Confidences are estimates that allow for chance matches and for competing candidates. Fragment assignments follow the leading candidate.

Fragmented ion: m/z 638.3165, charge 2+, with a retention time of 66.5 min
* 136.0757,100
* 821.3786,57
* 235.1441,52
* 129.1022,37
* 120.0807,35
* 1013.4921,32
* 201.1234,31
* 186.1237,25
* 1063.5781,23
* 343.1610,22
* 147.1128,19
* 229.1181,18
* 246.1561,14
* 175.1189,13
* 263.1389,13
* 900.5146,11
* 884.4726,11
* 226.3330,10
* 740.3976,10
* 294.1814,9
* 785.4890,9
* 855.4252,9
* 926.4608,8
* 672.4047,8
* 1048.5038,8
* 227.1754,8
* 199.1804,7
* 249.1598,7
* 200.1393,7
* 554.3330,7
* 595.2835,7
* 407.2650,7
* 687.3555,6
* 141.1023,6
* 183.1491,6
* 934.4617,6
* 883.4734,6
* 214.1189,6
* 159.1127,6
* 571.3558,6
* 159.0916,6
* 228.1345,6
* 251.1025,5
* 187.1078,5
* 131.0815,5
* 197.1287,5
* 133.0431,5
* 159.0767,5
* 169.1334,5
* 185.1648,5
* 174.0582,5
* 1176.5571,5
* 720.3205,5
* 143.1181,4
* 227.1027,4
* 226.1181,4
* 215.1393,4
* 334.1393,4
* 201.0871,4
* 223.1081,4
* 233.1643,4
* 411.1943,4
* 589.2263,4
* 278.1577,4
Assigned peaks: 147.1128 -> y1 +K; 294.1814 -> y2 +F; 407.2650 -> y3 +L; 554.3330 -> y4 +F; 740.3976 -> y6 +GE; 855.4252 -> y7 +D; 926.4608 -> y8 +A; 1013.4921 -> y9 +S; 1176.5571 -> y10 +Y; 263.1389 -> b2 +VY; 129.1022 -> y1-H2O; 235.1441 -> a2; 334.1393 -> internal GEF; 120.0807 -> F immonium; 136.0757 -> Y immonium
Interpretation: VYSADGEFLFK (almost certain, 99%)
Modified residues: none; Monoisotopic mass: 1274.6183 Da; Mass error: +0.1 ppm; Cleavages seen: 9 of 10; From protein: Tripartite motif-containing protein 3 (Trim3, O70277); Order not fixed by the main ion series: G6-E7

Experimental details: The material is from Rattus norvegicus. Sample conditions: strain: Brown Norway; material: visual cortex. The proteins had been digested by trypsin. Instrument = Orbitrap Exploris 480.